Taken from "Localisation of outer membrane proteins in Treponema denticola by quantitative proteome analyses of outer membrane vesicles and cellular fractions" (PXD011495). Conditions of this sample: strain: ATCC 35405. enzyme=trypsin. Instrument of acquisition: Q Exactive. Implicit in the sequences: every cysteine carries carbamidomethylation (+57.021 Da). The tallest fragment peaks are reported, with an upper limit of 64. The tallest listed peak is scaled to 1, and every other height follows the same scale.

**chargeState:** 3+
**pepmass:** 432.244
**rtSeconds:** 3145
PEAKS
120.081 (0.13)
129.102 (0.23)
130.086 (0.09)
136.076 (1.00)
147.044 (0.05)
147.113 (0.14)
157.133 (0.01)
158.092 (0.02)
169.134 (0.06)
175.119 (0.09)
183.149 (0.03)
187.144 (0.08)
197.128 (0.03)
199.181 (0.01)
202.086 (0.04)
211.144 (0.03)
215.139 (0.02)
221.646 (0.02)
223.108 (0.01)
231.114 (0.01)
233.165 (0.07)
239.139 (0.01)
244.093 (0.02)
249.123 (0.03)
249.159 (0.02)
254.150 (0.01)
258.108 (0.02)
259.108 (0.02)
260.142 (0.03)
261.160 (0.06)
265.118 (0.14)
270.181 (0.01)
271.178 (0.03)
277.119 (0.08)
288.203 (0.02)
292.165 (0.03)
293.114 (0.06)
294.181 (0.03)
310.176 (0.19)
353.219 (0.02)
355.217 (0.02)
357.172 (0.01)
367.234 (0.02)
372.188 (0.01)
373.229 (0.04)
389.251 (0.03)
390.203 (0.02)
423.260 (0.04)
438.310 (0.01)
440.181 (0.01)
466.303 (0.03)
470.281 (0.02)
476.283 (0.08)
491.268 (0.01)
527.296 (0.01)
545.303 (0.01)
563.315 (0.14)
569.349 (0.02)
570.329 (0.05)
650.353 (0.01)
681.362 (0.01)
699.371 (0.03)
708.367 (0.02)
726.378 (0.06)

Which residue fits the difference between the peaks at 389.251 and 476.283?
Gap 87.032: serine (S), residue mass 87.032.

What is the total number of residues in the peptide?
11 residues.

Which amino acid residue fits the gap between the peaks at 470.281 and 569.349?
Gap 99.068: valine (V), residue mass 99.068.

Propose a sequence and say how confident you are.
MKIPVYSSTIR
Estimated confidence: high, 99%
Also possible: n/a

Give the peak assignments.
* 136.08 = imm Y
* 158.09 = y1-NH3
* 169.13 = internal PV-CO
* 175.12 = y1
* 183.15 = internal IP-CO
* 187.14 = internal TI-CO
* 197.13 = internal PV
* 211.14 = internal IP
* 215.14 = internal TI
* 260.14 = b2
* 271.18 = y2-NH3
* 288.20 = y2
* 355.22 = b3-H2O
* 373.23 = b3
* 389.25 = y3
* 438.31 = internal KIPV
* 470.28 = b4
* 476.28 = y4
* 545.30 = y5-H2O
* 563.32 = y5
* 569.35 = b5
* 708.37 = y6-H2O
* 726.38 = y6

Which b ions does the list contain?
b2, b3, b4 and b5.

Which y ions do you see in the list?
y1, y2, y3, y4, y5 and y6.

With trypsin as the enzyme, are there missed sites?
Missed after K2; count 1.